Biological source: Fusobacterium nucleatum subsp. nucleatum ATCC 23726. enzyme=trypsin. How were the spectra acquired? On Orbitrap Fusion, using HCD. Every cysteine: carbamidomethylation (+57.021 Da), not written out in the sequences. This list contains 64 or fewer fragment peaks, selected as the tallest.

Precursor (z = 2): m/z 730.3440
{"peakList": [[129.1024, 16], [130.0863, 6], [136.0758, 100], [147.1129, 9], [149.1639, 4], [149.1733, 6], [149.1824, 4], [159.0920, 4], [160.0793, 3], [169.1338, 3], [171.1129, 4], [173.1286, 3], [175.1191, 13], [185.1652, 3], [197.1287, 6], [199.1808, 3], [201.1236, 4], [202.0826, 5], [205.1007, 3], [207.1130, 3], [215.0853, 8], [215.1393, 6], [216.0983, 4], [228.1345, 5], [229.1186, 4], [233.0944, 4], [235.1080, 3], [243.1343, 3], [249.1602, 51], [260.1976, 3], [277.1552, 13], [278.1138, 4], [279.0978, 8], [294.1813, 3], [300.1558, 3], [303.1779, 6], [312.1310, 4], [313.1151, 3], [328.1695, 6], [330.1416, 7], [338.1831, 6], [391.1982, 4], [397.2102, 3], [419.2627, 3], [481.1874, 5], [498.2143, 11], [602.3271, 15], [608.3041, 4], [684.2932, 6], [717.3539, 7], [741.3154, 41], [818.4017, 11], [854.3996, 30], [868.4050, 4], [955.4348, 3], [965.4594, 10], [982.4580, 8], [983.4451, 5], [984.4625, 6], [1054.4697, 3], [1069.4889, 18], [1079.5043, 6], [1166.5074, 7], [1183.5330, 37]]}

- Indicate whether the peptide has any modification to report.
  No reportable modification.

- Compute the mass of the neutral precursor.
  Multiplying (m/z − 1.00728) by 2 gives a neutral mass of 1458.673 Da.

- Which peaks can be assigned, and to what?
  136.0758: Y immonium, 159.0920: W immonium, 171.1129: int LG, 175.1191: y1, 202.0826: int NS, 216.0983: int SQ, 228.1345: int IN, 249.1602: a2, 277.1552: b2, 312.1310: int NSQ-H2O, 330.1416: int NSQ, 338.1831: y2, 391.1982: b3, 481.1874: y3-NH3, 498.2143: y3, 684.2932: y4, 741.3154: y5, 854.3996: y6, 982.4580: y7, 1069.4889: y8, 1166.5074: y9-NH3, 1183.5330: y9

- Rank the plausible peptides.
  - YINSQLGWCYR (95%)
- YLNSQIGWCYR (5%)